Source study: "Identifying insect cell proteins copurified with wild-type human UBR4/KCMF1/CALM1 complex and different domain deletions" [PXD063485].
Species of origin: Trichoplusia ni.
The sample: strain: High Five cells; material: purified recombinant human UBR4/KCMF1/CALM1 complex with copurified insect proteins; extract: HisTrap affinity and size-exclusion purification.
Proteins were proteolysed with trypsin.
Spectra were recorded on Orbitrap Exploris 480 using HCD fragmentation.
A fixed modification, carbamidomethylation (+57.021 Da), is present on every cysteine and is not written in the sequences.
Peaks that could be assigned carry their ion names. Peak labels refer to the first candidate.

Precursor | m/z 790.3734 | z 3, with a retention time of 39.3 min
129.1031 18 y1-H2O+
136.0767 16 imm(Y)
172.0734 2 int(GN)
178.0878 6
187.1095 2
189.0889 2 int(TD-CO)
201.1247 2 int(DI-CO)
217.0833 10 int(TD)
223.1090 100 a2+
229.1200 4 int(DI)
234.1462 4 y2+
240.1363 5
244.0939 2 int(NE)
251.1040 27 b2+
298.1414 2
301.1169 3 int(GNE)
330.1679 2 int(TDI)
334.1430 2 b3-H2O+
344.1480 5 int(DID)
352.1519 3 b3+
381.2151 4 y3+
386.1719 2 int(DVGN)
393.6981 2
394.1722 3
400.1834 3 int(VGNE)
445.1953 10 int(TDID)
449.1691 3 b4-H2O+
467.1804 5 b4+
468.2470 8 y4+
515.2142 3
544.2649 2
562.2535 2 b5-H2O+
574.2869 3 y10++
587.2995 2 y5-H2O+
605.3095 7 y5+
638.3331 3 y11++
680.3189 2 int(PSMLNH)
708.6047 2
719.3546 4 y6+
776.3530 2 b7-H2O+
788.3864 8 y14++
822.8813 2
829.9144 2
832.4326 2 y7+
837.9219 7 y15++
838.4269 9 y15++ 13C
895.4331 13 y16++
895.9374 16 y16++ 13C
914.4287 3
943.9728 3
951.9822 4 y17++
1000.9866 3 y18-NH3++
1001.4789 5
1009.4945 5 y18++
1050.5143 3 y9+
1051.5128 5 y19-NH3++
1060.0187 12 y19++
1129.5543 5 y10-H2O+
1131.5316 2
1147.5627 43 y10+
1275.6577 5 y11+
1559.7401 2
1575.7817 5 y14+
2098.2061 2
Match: SYTDIDVGNEKPSMLNHSFSK
Chance of being right: 99%
Molecular formula: C102H157N27O36S
Theoretical neutral mass: 2368.1005 Da
Precursor mass error: -0.9 ppm
Share of listed intensity explained: 89%
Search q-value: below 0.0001
Species: Trichoplusia ni
Neutral mass: 2368.098 Da
Order not fixed by the main ion series: S1-Y2, G8-E10, S13-M14, S20-K21